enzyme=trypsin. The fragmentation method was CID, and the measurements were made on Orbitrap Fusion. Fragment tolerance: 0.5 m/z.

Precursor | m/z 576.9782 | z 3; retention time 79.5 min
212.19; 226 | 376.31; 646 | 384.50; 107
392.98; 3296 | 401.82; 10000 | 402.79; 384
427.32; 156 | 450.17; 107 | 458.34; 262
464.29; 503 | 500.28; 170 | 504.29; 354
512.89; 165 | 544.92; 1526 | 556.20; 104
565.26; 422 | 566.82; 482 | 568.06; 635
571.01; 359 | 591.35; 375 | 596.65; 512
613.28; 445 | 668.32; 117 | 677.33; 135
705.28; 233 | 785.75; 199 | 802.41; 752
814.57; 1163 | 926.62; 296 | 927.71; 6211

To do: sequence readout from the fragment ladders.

With a charge of 3+, the precursor at m/z 576.9782 amounts to 1727.913 Da as a neutral molecule.

y series, read from the C-terminus, beginning at water plus a proton (19.018):
y1 376.31: +357.29 = K(+229.16)
y2 504.29: +127.98 = Q
y3 591.35: +87.06 = S
y4 705.28: +113.93 = N
y5 802.41: +97.13 = P
What remains between the final y ion and the whole peptide (MH+)? 926.51 = a gap that this step does not resolve

b series (read from the N-terminus; start 1.007, a proton):
b ion 814.57: +813.56 = a gap that this step does not resolve
b ion 927.71: +113.14 = L/I

The steps fix [813.56]LPNSQK(+229.16), where a mass stands for residues that they leave open. Mass does not tell L from I, so L stands for either.

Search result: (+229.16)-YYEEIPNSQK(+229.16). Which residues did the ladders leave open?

813.56: (+229.16)-YYEE, 813.375 by calculation
Its calculated mass is 1727.914 Da, and the precursor gives 1727.913.

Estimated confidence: near certain
Peak identities:
  376.31 y1
  392.98 b1 or y5-H2O++
  401.82 y5++
  458.34 y6++
  464.29 b5++
  504.29 y2
  571.01 p-H2O+++
  591.35 y3
  613.28 b8++
  705.28 y4
  802.41 y5
  814.57 b4
  927.71 b5